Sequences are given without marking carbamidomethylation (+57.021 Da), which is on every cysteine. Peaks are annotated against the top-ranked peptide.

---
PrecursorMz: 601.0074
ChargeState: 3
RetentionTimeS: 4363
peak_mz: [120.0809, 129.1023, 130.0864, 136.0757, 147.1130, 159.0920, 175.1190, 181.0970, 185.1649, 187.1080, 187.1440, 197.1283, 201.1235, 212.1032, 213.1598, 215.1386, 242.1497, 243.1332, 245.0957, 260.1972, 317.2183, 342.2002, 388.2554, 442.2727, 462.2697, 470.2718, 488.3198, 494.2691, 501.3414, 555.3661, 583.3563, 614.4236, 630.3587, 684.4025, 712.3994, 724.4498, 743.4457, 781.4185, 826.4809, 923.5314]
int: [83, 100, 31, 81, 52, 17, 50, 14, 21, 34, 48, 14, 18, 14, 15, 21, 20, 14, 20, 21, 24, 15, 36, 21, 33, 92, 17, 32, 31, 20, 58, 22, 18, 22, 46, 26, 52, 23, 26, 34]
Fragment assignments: 147.11 (y1), 260.20 (y2), 317.22 (y3), 388.26 (y4), 501.34 (y5), 614.42 (y6), 470.27 (b4), 583.36 (b5), 712.40 (b6), 129.10 (y1-H2O), 130.09 (y1-NH3), 781.42 (b7-H2O), 684.40 (a6), 242.15 (internal IAG)
Suggested sequence: RALELESTGTEIIAGLK
Confidence: 0.99
Could also be: none
Chemical formula: C78H137N21O27
Calculated mass: 1799.9993 Da
Precursor mass error: +0.6 ppm
Species: Treponema denticola
Residues the ladder does not order: R1-E4, S7-E11

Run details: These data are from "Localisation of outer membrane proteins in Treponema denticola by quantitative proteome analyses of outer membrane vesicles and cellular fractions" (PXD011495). Biological source: Treponema denticola ATCC 35405. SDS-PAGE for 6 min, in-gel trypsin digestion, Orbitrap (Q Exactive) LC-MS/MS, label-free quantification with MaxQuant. Experimental condition: strain: ATCC 35405. The protein sample was treated with trypsin for digestion. Measured on Q Exactive.